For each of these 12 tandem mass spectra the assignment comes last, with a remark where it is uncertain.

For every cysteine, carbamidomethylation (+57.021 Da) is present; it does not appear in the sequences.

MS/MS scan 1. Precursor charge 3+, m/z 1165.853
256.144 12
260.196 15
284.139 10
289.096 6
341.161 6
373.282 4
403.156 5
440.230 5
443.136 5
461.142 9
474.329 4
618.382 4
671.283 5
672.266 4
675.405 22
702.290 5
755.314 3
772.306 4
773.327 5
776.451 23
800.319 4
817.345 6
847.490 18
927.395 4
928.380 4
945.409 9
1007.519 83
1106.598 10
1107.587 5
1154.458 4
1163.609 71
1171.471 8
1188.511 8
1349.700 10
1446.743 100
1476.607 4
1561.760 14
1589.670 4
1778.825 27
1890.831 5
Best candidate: NSNSGTQQQGWCAGIQGCDPWGVCATGGSTIIK 0.99
Fragment assignments:
internal PW-CO 256.144
y2 260.196
internal PW 284.139
internal CAG 289.096
internal PWG 341.161
y3 373.282
b4 403.156
internal PWGV 440.230
internal QGCD 461.142
y4 474.329
y6 618.382
b7-H2O 671.283
b7-NH3 672.266
y7 675.405
y8 776.451
b8-NH3 800.319
b8 817.345
y9 847.490
b9-H2O 927.395
b9-NH3 928.380
b9 945.409
y10 1007.519
y11 1106.598
y12 1163.609
b11-NH3 1171.471
b11 1188.511
y13 1349.700
y14 1446.743
b14 1476.607
y15 1561.760
b15 1589.670
y17 1778.825

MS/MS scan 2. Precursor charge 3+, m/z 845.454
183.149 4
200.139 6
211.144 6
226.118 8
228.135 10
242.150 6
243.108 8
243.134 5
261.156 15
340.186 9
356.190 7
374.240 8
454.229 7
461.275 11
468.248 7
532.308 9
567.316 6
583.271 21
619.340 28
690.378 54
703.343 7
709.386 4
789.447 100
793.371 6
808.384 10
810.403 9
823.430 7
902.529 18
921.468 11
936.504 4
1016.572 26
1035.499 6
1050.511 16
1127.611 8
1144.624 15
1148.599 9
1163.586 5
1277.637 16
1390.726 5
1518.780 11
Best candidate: GGIPLENEPQIEIQNIVASASLGGK 0.99
Fragment assignments:
internal IP-CO 183.149
a3 200.139
internal IP 211.144
internal PQ 226.118
b3 228.135
internal QI 242.150
internal QN 243.108
internal LE 243.134
y3 261.156
internal PLE 340.186
internal IQN 356.190
y4 374.240
internal PLEN 454.229
y5 461.275
internal EPQI 468.248
y6 532.308
b6 567.316
internal PLENE 583.271
y7 619.340
y8 690.378
internal PQIEIQ 709.386
y9 789.447
b8-NH3 793.371
b8 810.403
y10 902.529
y11 1016.572
y12-NH3 1127.611
y12 1144.624
b11 1148.599
b12 1277.637
b13 1390.726
b14 1518.780

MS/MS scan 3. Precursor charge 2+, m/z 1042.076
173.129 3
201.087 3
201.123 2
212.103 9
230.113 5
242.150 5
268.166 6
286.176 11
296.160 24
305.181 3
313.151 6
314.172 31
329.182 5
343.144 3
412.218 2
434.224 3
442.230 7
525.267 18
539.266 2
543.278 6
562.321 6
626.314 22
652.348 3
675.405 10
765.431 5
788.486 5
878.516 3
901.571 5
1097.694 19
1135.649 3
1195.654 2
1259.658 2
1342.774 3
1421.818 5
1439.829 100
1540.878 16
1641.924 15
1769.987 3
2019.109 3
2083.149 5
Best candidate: [+42.0106]-ASIQTTPGGMPVLILKEGTK 0.99
Fragment assignments:
internal SI-CO 173.129
b2 201.087
internal SI 201.123
internal PGG 212.103
internal QT 230.113
internal IQ 242.150
a3 286.176
b3-H2O 296.160
y3 305.181
internal TPGG 313.151
b3 314.172
internal SIQ 329.182
internal PGGM 343.144
y4 434.224
b4 442.230
b5-H2O 525.267
internal PGGMPV 539.266
b5 543.278
y5 562.321
b6-H2O 626.314
y6 675.405
y7 788.486
y8 901.571
y10 1097.694
y13 1342.774
y14-H2O 1421.818
y14 1439.829
y15 1540.878
y16 1641.924
y17 1769.987
precursor 2083.149

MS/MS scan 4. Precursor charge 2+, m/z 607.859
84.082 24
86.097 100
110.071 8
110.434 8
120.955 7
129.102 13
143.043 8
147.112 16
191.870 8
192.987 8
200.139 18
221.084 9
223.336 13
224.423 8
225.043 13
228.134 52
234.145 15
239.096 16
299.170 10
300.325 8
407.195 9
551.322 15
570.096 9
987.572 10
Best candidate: INAGIVKDVASK 0.90
Fragment assignments:
imm(K-NH3) 84.082
imm(L/I) 86.097
y1-H2O 129.102
y1 147.112
a2 200.139
b2 228.134
y2 234.145
b3 299.170
y11²⁺ 551.322
y10 987.572

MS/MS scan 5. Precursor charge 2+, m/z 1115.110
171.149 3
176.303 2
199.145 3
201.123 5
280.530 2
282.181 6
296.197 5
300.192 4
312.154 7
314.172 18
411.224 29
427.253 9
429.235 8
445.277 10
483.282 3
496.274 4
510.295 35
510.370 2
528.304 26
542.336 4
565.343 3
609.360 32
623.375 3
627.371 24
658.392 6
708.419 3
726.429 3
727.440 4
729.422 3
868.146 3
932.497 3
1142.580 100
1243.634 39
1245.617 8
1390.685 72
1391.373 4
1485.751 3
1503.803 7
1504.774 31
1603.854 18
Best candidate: VVDLTVVLFTPNTGDNVQAVK 0.99
Fragment assignments:
a2 171.149
b2 199.145
internal TV 201.123
y3-NH3 300.192
b3 314.172
b4 427.253
internal VDLT 429.235
y4 445.277
b5-H2O 510.295
b5 528.304
b6-H2O 609.360
b6 627.371
y6 658.392
b7-H2O 708.419
b7 726.429
y11 1142.580
y12 1243.634
y13 1390.685
y14-H2O 1485.751
y14 1503.803

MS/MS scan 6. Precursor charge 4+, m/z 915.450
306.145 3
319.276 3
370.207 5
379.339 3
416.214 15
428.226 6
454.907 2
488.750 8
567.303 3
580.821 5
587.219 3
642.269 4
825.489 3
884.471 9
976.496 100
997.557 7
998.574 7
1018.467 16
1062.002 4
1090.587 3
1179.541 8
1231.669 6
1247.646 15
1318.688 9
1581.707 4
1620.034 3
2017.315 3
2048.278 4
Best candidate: ATSGVVANLAIYAAFSSPGDWMMAASIPSGGHISHGK 0.90
Fragment assignments:
internal YAA 306.145
internal ANLA 370.207
b5 416.214
y4 428.226
y10²⁺ 488.750
b10 884.471
y10 976.496
b11 997.557
y20²⁺ 1018.467
y21²⁺ 1062.002
b13 1231.669
y13 1247.646
y14 1318.688

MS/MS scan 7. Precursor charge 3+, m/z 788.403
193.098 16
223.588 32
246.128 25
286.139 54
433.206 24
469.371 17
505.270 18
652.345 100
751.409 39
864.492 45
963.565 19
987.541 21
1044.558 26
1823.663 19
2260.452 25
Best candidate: GYMDAYKLEESIVIVFTQTR 0.90
Fragment assignments:
a2 193.098
y4 505.270
y5 652.345
y6 751.409
y7 864.492
y8 963.565

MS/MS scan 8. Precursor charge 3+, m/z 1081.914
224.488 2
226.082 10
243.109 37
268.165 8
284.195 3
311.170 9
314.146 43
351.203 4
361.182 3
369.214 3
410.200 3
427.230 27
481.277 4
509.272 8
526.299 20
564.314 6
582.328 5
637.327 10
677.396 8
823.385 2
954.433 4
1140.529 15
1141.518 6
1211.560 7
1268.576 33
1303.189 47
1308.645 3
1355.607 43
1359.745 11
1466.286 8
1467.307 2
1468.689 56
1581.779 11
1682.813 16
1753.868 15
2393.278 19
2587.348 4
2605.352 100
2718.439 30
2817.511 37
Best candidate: NQALVIPDILANGGGVTVSYFEWLQNLRR 0.60
Fragment assignments:
b2-NH3 226.082
b2 243.109
internal ALV 284.195
b3 314.146
b4-NH3 410.200
b4 427.230
b5-NH3 509.272
b5 526.299
y23²⁺ 1303.189
y21 2393.278
y23-H2O 2587.348
y23 2605.352
y24 2718.439
y25 2817.511

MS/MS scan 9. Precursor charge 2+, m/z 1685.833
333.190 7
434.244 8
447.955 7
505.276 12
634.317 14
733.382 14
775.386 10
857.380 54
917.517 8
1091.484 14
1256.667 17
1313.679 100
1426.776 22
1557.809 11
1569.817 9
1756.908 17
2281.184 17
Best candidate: AYPSGLWSNDPIDAQTVEIGPGNAAIVEATWK 0.90
Fragment assignments:
y2 333.190
y3 434.244
y4 505.276
y5 634.317
y6 733.382
b7 775.386
y8 917.517
b10 1091.484
y12 1256.667
y13 1313.679
y14 1426.776

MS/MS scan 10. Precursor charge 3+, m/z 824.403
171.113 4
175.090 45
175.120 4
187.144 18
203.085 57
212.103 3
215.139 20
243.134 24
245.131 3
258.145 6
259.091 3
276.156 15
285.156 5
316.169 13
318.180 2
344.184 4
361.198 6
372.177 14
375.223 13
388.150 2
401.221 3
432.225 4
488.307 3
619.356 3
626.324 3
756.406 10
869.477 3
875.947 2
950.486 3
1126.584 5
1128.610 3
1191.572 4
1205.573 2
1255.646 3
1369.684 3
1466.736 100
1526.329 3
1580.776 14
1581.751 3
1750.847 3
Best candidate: AMLEEFGINPNEEQLHMIVEK 0.99
Fragment assignments:
internal GI 171.113
a2 175.090
b2 203.085
internal NP 212.103
internal LE-CO 215.139
internal LE 243.134
internal ML 245.131
y2-H2O 258.145
internal EE 259.091
y2 276.156
internal GIN 285.156
b3 316.169
internal FGI 318.180
internal LEE 372.177
y3 375.223
internal FGIN 432.225
y4 488.307
y5 619.356
y6 756.406
y15²⁺ 875.947
y9 1126.584
y20-H2O²⁺ 1191.572
y10 1255.646
y11 1369.684
y12 1466.736
y13 1580.776

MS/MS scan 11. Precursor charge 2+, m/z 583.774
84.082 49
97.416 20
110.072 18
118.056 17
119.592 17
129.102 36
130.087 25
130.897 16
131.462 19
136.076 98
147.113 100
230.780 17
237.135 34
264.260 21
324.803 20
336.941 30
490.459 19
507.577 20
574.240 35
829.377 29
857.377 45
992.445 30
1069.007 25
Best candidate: RGDNMPWYK 0.90
Fragment assignments:
imm(K-NH3) 84.082
y1-H2O 129.102
y1-NH3 130.087
imm(Y) 136.076
y1 147.113
b5 574.240
a7 829.377
b7 857.377
y8-H2O 992.445

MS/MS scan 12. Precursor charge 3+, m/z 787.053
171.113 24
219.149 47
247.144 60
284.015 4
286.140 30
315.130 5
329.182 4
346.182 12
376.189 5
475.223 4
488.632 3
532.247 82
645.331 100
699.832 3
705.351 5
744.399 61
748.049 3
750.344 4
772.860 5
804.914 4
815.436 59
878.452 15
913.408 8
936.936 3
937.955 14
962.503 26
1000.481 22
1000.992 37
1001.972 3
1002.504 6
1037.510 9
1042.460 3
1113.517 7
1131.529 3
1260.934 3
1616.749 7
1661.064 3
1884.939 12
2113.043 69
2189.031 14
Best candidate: VADAQGQRIDNNDFAVIGENGR 0.99
Fragment assignments:
b2 171.113
b3 286.140
internal DAQ 315.130
y3 346.182
y4 475.223
y5 532.247
y6 645.331
y7 744.399
b14²⁺ 772.860
y8 815.436
y17²⁺ 937.955
y9 962.503
y19²⁺ 1037.510
y20 2189.031

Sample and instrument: The sample was taken from Nitrososphaera viennensis EN76. Biomass filtered, bead-beating lysis, TRIzol protein extraction, methanol/acetone wash, in-solution Lys-C/trypsin digestion, desalting; 0.5 µg peptides on EASY-Spray C18, label-free DDA HCD on Q Exactive Plus. Enzyme: trypsin. Run on Q Exactive Plus. The peak lists were processed by MaxQuant, which moves fragments of known charge to their 1+ m/z.